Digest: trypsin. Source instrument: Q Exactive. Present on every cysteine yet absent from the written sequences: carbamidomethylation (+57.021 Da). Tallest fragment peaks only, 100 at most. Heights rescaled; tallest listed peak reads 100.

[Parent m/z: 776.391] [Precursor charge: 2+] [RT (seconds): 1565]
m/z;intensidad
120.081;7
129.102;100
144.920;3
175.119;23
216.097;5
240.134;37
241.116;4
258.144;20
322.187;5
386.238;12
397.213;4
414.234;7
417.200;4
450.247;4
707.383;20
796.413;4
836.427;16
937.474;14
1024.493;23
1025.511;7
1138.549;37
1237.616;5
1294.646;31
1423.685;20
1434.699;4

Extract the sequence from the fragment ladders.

Precursor m/z = 776.391, charge = 2+, neutral mass = 1550.767 Da.

y series read C-terminus first; origin at water plus a proton (19.018):
y1 175.119: +156.101 = R
y2 322.187: +147.068 = F
y3 450.247: +128.060 = Q
y? 707.383: +257.136 = a gap that could be A + W, or E + K, or R + T
y? 836.427: +129.044 = E
y? 937.474: +101.047 = T
y? 1024.493: +87.019 = S
y? 1138.549: +114.056 = N
y? 1237.616: +99.067 = V
y? 1294.646: +57.030 = G
y? 1423.685: +129.039 = E
Intact peptide (MH+) less the final y ion: 128.09 = K

b fragments, read from the N-terminus, starting with one proton (1.007):
b2 258.144: +257.137 = a gap that could be E + K, or R + T
b? 414.234: +156.090 = a gap that could be R, or G + V

Combined: KEGVNSTE(257.136 Da)QFR. These steps give only the mass of each gap.

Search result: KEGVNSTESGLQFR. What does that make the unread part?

Gap 257.136 -> SGL (257.138)
Total: 1550.769 Da calculated, 1550.767 Da from the precursor.

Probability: 99%
Annotation: [(120.081, "F immonium"), (175.119, "y1"), (240.134, "b2-H2O"), (241.116, "b2-NH3"), (258.144, "b2"), (322.187, "y2"), (386.238, "a4"), (397.213, "b4-NH3"), (414.234, "b4"), (450.247, "y3"), (707.383, "y6"), (836.427, "y7"), (937.474, "y8"), (1024.493, "y9"), (1138.549, "y10"), (1237.616, "y11"), (1294.646, "y12"), (1423.685, "y13")]